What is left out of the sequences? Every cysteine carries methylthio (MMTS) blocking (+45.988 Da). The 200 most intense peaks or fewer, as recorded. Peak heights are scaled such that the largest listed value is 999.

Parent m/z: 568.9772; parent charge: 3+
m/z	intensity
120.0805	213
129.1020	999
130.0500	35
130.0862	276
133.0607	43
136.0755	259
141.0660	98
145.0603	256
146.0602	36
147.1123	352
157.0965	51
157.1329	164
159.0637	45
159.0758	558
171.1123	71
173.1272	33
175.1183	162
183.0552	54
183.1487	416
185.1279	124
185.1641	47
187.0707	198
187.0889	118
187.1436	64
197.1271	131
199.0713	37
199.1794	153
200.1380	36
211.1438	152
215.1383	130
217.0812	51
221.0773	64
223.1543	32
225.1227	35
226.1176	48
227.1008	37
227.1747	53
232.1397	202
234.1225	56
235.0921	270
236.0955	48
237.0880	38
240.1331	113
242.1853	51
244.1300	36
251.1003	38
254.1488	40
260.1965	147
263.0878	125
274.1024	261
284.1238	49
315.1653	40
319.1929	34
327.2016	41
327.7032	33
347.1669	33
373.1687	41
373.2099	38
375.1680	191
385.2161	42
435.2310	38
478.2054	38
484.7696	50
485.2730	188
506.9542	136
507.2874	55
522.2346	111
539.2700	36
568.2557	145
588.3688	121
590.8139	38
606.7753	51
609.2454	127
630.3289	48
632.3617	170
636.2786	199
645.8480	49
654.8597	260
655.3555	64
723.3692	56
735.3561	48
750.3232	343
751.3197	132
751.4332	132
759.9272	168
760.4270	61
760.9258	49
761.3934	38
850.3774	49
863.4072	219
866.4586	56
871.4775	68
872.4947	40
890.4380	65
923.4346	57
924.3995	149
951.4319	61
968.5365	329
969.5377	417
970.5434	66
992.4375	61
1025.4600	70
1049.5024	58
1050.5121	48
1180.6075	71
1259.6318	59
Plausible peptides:
  DAPIKADKDYSQILK, 0.99
Formula: C76H125N19O25
Calculated mass: 1703.9094 Da
Share of listed intensity explained: 35%
Bond coverage: 10 of 14
Protein match: 26S proteasome regulatory subunit RPN5 (RPN5, Q12250)
Organism: Saccharomyces cerevisiae
Order taken from the database: D1-A2, A6-K8, S11-Q12
Fragment assignments: 147.1123 (y1); 260.1965 (y2); 187.1436 (y3^2); 588.3688 (y5); 751.4332 (y6); 866.4586 (y7); 1180.6075 (y10); 590.8139 (y10^2); 654.8597 (y11^2); 759.9272 (y13^2); 506.9542 (y13^3); 187.0707 (b2); 284.1238 (b3); 723.3692 (b13^2); 129.1020 (y1-H2O); 130.0862 (y1-NH3); 242.1853 (y2-H2O); 645.8480 (y11-H2O^2); 254.1488 (b5-H2O^2); 159.0758 (a2); 315.1653 (KAD internal); 136.0755 (Y immonium); 507.2874 (y13^3+i); 655.3555 (y11^2+i); 760.4270 (y13^2+i); 760.9258 (y13^2+2i)

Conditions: The sample is from Saccharomyces cerevisiae. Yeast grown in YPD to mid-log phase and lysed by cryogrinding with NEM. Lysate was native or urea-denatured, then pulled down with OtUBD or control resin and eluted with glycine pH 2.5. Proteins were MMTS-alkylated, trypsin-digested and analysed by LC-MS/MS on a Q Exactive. Protein digestion was performed with trypsin. MS used: Q Exactive.